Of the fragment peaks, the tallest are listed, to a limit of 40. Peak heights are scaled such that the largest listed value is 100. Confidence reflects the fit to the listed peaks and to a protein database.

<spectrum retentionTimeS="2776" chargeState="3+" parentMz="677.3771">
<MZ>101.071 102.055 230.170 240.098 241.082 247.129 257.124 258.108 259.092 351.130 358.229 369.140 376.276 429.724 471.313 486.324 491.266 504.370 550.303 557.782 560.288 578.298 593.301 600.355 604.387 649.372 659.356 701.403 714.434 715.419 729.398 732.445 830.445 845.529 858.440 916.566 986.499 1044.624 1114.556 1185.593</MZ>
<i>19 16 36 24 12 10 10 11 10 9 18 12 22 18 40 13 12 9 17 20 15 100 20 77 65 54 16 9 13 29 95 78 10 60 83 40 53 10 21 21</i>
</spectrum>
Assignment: [+229.1629]-QLEEEQQALQK[+100.0160]K[+229.1629] (90%)
PTMs: a TMT 6/10/11-plex tag on the N-terminus, succinylation on K11 and a TMT 6/10/11-plex tag on K12
Elemental formula: C82[13C]8H150N20[15N]2O30
Monoisotopic mass: 2029.1097 Da
Backbone bonds with an ion: 11 of 11
Organism: Mus musculus
Residues the ladder does not order: none
Fragment matches: 101.071 = immonium Q | 102.055 = immonium E | 230.170 = whole tag | 240.098 = internal EQ-H2O | 241.082 = internal EE-H2O | 257.124 = internal QQ | 258.108 = internal EQ | 259.092 = internal EE | 358.229 = b1 | 376.276 = y1 | 471.313 = b2 | 600.355 = b3 | 604.387 = y2 | 701.403 = a4 | 714.434 = y3-H2O | 715.419 = y3-NH3 | 729.398 = b4 | 732.445 = y3 | 830.445 = a5 | 845.529 = y4 | 858.440 = b5 | 916.566 = y5 | 986.499 = b6 | 1044.624 = y6 | 1114.556 = b7 | 1185.593 = b8

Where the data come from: The sample analysed here came from Mus musculus. Conditions of this sample: strain: C57BL/6J; material: quadriceps muscle; extract: TiO2 phosphopeptide enrichment (acetyl-lysine flow-through); sex: female; mixed groups: young, aged, aged + Corylin, pooled reference. The protein sample was treated with trypsin for digestion. Instrument = Orbitrap Fusion Lumos.